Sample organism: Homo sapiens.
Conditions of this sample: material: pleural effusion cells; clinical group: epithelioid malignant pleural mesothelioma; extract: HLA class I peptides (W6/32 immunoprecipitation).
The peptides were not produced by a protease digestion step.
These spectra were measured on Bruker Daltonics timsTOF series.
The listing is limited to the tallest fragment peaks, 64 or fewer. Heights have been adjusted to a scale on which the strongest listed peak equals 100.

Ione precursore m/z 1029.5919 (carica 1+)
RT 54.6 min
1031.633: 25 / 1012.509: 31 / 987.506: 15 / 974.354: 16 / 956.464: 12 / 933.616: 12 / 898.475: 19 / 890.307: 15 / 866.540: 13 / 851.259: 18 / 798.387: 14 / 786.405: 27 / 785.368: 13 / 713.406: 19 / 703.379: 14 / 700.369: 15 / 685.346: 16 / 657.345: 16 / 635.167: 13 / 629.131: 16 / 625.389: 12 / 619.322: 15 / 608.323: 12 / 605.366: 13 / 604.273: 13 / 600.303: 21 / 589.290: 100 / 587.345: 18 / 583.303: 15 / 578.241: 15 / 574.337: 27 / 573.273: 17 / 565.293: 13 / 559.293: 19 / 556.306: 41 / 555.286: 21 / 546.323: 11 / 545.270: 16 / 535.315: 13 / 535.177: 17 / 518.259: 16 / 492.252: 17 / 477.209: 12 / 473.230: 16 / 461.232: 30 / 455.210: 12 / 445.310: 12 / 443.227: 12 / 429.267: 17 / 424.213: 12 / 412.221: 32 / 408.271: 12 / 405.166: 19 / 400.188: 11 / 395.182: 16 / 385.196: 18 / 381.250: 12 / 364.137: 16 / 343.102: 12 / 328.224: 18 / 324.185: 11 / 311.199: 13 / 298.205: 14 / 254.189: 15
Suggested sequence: FEQLALPVL (99%)
Mods: none
Chemical formula: C50H80N10O13
Mass error: -5.8 ppm
Backbone bonds with an ion: 5 of 8
Labelled peaks: b5 at 589.290 | b8 at 898.475 | b3 at 405.166 | y3 at 328.224 | b6-NH3 at 685.346 | b4 at 518.259